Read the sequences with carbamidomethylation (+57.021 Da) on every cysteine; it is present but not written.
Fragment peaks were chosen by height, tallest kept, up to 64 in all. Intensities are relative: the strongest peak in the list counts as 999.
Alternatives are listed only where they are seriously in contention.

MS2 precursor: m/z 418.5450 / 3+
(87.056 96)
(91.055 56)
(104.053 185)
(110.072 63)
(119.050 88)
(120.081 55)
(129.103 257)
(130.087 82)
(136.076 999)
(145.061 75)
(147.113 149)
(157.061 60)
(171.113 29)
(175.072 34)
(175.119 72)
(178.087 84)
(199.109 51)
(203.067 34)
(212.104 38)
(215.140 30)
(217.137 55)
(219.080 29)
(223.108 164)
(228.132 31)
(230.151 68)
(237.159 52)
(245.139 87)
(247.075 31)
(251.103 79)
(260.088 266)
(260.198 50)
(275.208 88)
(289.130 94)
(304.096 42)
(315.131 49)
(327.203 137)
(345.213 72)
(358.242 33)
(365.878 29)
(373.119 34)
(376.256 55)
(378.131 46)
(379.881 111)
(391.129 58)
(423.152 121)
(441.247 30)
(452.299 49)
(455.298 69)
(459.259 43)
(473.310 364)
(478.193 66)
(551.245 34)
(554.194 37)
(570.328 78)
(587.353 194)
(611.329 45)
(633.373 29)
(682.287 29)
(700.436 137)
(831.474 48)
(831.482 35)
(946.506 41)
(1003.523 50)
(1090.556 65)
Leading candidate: YSGDMLNPTKK, 0.99
PTMs: none | Elemental formula: C54H88N14O18S | Matched intensity: 73% | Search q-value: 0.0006 | From protein: Pyruvate carboxylase (SMACR_05967, A0A8S8ZUM7) | Neutral mass: 1252.613 Da | Peptide ends: one end was not made by the enzyme | Residues the ladder does not order: none
Peaks accounted for:
y(1) 147.113
y(2) 275.208
y(3) 376.256
y(4) 473.310
y(4)++ 237.159
y(5) 587.353
y(6) 700.436
y(7) 831.474
y(8) 946.506
y(9) 1003.523
y(10) 1090.556
b(2) 251.103
b(4) 423.152
b(5) 554.194
y(1)-H2O 129.103
y(1)-NH3 130.087
y(3)-H2O 358.242
y(4)-H2O 455.298
y(5)-NH3 570.328
a(2) 223.108
SG internal 145.061
PT-CO internal 171.113
PT internal 199.109
NP internal 212.104
DM-CO internal 219.080
TK internal 230.151
DM internal 247.075
SGD internal 260.088
GDM internal 304.096
PTK internal 327.203
SGDM internal 391.129
NPTK internal 441.247
Imm-N 87.056
Imm-M 104.053
Imm-Y 136.076

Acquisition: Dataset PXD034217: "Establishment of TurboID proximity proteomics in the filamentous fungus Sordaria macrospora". Organism(s): Sordaria macrospora. Sample details: material: mycelium; medium: Sordaria Westergaard's medium with 50 nM biotin and 40 mg/L arginine; time: 4 days growth; treatment: biotin boost 10 µM, 30 min; extract: biotin affinity purification (Strep-Tactin). Digested with trypsin. Note that the instrument was Q Exactive HF. Note that fragments of known charge are reported as if singly charged.